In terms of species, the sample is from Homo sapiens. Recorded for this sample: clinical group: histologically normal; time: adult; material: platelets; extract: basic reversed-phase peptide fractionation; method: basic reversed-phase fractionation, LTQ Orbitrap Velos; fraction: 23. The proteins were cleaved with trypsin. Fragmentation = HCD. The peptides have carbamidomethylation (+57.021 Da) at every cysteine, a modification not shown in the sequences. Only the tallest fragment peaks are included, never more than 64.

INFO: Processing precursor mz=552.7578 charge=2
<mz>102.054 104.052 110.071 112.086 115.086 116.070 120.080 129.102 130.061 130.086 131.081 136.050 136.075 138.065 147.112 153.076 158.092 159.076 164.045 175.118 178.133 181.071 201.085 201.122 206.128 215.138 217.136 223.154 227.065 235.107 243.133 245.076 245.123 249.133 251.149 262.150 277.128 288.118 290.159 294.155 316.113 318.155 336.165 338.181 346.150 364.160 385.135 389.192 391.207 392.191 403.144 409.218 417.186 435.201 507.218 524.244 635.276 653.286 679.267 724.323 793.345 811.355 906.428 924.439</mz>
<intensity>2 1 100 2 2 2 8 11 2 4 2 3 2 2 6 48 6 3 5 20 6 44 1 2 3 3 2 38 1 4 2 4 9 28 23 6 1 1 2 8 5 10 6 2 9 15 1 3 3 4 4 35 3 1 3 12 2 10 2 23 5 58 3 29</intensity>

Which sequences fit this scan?
1) (+43.01)-HLSAEDFSR: very high, 99%

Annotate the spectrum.
102.054  imm(E)
110.071  imm(H)
112.086  imm(R-NH3)
120.080  imm(F)
131.081  int(SA-CO)
153.076  a1
158.092  y1-NH3
159.076  int(SA)
175.118  y1
181.071  b1
201.085  int(AE)
201.122  int(LS)
227.065  int(ED-H2O)
235.107  int(FS)
245.076  int(ED)
245.123  y2-NH3
262.150  y2
288.118  int(SAE)
294.155  b2
316.113  int(AED)
391.207  y3-H2O
392.191  y3-NH3
403.144  int(SAED)
409.218  y3
507.218  y4-NH3
524.244  y4
635.276  y5-H2O
653.286  y5
724.323  y6
793.345  y7-H2O
811.355  y7
906.428  y8-H2O
924.439  y8

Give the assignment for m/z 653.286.
Assignment for m/z 653.286: y5, i.e. the last 5 residues (EDFSR), charge 1+.